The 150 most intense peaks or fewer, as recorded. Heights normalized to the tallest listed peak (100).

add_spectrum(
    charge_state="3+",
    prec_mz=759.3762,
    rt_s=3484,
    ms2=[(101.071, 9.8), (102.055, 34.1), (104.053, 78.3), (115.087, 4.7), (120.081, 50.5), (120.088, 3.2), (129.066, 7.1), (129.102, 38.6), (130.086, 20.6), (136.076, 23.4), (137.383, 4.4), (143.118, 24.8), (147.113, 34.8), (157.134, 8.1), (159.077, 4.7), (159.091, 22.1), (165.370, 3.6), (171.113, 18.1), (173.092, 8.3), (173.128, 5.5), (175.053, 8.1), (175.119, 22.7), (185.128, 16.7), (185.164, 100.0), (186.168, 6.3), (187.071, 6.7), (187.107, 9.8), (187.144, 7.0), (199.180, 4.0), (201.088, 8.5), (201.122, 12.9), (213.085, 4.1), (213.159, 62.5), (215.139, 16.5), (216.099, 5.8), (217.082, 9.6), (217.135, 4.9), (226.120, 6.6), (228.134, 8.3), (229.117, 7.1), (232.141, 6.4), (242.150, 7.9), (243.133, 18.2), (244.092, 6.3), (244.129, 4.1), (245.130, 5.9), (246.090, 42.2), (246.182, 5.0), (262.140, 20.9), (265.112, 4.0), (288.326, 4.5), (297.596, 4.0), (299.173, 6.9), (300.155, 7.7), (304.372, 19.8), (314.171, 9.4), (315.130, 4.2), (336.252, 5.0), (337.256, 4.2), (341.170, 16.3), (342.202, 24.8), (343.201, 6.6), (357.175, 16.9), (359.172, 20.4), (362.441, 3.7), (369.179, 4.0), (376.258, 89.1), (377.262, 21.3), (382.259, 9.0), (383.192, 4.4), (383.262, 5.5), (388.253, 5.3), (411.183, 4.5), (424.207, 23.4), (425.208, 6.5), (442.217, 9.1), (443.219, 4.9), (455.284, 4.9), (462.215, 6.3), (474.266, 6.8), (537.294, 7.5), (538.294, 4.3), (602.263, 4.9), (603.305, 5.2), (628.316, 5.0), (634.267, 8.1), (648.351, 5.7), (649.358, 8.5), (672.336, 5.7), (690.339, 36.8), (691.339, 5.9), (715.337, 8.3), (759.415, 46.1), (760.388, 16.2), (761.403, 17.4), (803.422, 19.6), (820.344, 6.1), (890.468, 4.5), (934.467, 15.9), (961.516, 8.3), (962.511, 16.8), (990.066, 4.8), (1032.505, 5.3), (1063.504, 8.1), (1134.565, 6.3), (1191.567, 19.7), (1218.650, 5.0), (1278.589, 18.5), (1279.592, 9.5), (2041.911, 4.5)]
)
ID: [+43.0058]-AMLQDLAVLSGAEMISEELGR
Chance of being right: 90%
Formula: C95H162N26O34S2
Precursor error: -5.3 ppm
Share of listed intensity explained: 28%
Cleavages seen: 15 of 20
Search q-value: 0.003
Residues the ladder does not order: A1-M2, Q4-D5, A7-L9, E18-L19
Peak annotations:
- immonium M, 104.053
- b2, 246.090
- y6, 690.339
- immonium E, 102.055
- y1, 175.119
- b3, 359.172
- y11, 1191.567
- y7, 803.422
- y12, 1278.589
- internal LQD, 357.175
- b3-H2O, 341.170
- y8, 934.467
- immonium Q, 101.071
- y12 iso1, 1279.592
- b6, 715.337
- y9, 1063.504
- internal DLA, 300.155
- y4, 474.266
- y2, 232.141
- y10, 1134.565
- y6 iso1, 691.339
- internal SGA, 216.099
- y6-H2O, 672.336
- y5, 603.305
- b5, 602.263

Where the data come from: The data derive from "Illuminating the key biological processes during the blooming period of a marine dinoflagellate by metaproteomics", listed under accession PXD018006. Sample organism: Prorocentrum donghaiense. Trypsin digestion, Strata-X C18 desalting, high-pH reversed-phase fractionation into 10 fractions, each analysed twice by nano-LC-MS/MS on a Q Exactive HF, data-dependent top-30 acquisition, label-free. Conditions of this sample: material: cells (field phytoplankton); setting: coastal sea, dinoflagellate bloom area; extract: tryptic peptides, high-pH reversed-phase fraction. Proteolysis was carried out with trypsin. Fragmentation was carried out by HCD, with Q Exactive HF as the instrument.